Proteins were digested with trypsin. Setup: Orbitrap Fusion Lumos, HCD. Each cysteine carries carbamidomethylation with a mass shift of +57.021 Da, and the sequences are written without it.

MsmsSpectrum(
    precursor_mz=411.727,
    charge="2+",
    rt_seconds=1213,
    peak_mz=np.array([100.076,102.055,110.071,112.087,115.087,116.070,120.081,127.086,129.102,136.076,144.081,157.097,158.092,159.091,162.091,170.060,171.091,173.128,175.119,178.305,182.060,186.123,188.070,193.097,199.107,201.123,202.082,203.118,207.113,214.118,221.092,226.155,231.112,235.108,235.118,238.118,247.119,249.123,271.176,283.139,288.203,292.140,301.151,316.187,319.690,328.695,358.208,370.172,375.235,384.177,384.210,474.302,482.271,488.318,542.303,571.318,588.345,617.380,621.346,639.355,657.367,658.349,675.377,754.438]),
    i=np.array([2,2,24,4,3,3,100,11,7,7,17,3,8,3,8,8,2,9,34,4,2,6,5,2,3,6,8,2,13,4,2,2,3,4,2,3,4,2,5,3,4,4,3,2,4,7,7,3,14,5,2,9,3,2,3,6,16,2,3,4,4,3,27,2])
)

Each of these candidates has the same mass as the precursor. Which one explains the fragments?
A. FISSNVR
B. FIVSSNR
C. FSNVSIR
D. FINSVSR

C. The matched b and y ions number 2 for A, 2 for B, 7 for C and 2 for D.

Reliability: 0.99
What each peak is: immonium R-NH3 (112.087) | immonium F (120.081) | y1-NH3 (158.092) | SI-CO internal (173.128) | y1 (175.119) | NV-CO internal (186.123) | SI internal (201.123) | SN internal (202.082) | a2 (207.113) | NV internal (214.118) | b2 (235.108) | y2-NH3 (271.176) | SNV-H2O internal (283.139) | y2 (288.203) | SNV internal (301.151) | y3-NH3 (358.208) | y3 (375.235) | y4 (474.302) | y5-NH3 (571.318) | y5 (588.345) | y6-H2O (657.367) | y6-NH3 (658.349) | y6 (675.377)